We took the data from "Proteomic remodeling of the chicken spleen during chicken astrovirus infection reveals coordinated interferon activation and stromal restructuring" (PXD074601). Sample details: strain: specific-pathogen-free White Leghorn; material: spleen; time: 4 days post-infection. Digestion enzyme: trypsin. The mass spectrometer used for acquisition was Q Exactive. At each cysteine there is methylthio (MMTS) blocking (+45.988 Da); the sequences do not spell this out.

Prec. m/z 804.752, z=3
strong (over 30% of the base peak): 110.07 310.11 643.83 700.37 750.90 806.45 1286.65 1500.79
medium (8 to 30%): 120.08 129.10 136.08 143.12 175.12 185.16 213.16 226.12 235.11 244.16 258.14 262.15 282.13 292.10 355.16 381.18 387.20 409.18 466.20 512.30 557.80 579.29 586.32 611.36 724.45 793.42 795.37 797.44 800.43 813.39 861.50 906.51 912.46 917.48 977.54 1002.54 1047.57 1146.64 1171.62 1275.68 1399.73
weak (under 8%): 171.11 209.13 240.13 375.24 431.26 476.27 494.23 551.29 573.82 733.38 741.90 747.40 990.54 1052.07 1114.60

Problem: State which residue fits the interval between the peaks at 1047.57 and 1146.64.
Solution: Gap of 99.07 observed, consistent with residue mass 99.07 for valine (V).

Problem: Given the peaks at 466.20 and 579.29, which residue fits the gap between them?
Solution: The interval measures 113.09 and matches leucine or isoleucine (L/I), residue mass 113.08.

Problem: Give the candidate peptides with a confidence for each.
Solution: DGHVGISFVPQEVGEHLVHISR - 99%

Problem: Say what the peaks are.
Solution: 110.07 is H immonium | 120.08 is F immonium | 143.12 is internal GI-CO | 171.11 is internal GI | 175.12 is y1 | 213.16 is internal LV | 235.11 is internal SF | 262.15 is y2 | 292.10 is b3-H2O | 310.11 is b3 | 355.16 is internal PQE | 375.24 is y3 | 409.18 is b4 | 431.26 is y7++ | 466.20 is b5 | 512.30 is y4 | 551.29 is a6 | 573.82 is y10++ | 579.29 is b6 | 611.36 is y5 | 724.45 is y6 | 741.90 is y13-H2O++ | 747.40 is y20+++ | 750.90 is y13++ | 795.37 is b8-H2O | 800.43 is y14++ | 813.39 is b8 | 861.50 is y7 | 912.46 is b9 | 917.48 is y16++ | 990.54 is y8 | 1002.54 is y18++ | 1047.57 is y9 | 1052.07 is y19++ | 1146.64 is y10 | 1275.68 is y11 | 1500.79 is y13